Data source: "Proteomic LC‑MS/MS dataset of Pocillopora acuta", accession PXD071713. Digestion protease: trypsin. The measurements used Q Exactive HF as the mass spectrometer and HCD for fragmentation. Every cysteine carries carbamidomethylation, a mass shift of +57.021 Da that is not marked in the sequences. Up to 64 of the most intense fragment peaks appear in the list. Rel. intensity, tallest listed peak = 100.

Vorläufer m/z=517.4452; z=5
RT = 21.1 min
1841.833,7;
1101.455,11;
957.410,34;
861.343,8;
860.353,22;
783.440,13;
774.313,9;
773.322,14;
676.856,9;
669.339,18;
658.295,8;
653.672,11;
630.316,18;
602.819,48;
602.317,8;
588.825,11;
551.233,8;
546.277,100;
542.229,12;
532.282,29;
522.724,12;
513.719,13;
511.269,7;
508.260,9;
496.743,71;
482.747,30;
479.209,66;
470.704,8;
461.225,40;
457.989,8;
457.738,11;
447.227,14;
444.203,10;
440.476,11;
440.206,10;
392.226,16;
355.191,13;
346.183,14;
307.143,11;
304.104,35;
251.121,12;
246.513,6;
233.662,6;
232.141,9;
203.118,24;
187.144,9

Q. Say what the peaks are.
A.
307.143 y2
444.203 y3
461.225 b8++
479.209 y8++
496.743 b9++
513.719 y9-H2O++
522.724 y9++
542.229 y10-H2O++
546.277 b10++
551.233 y10++
602.317 a5
602.819 b11++
630.316 b5
658.295 y5
773.322 y6
860.353 y7
957.410 y8
1101.455 y10

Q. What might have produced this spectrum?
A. LNQHHPGHAVIFMGSPSDVDHCK (0.99)